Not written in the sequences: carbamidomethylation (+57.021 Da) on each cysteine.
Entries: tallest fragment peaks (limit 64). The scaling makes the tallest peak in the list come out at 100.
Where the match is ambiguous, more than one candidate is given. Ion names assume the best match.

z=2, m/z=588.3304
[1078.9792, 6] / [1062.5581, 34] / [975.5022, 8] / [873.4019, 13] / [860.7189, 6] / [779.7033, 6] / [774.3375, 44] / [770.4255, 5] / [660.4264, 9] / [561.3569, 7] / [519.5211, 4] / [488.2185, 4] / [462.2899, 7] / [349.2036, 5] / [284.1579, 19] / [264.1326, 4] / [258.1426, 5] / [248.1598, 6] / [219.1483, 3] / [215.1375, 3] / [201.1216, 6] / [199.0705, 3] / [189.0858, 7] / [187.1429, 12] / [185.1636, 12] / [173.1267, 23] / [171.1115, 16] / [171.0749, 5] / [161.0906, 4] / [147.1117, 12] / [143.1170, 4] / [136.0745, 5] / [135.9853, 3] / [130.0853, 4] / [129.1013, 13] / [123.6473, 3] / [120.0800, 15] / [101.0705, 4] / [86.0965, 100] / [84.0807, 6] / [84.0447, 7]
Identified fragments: {"y1": 147.1117, "y2": 248.1598, "y3": 349.2036, "y4": 462.2899, "y5": 561.3569, "y6": 660.4264, "y10": 1062.5581, "b2": 171.1115, "b3": 258.1426, "y1-H2O": 129.1013, "y1-NH3": 130.0853, "a2": 143.1170, "internal LT-CO": 187.1429, "internal LT": 215.1375, "Imm-E-H2O": 84.0447, "Imm-K-NH3": 84.0807, "Imm-L/I": 86.0965}
Best hit: IGSEEVVLTTK
Estimated probability: 99%
PTMs: none | Precursor error: +1.5 ppm | Explained intensity: 54% | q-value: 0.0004 | From protein: Uncharacterized protein (GSPATT00020027001, A0DTH9) | Organism: Paramecium tetraurelia | Observed mass: 1174.646 Da | Order not shown by the fragments: none

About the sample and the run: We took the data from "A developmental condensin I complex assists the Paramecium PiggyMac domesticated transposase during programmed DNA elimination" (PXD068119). The sample analysed here came from Paramecium tetraurelia. Proteins were digested with trypsin. Which instrument? timsTOF Pro 2.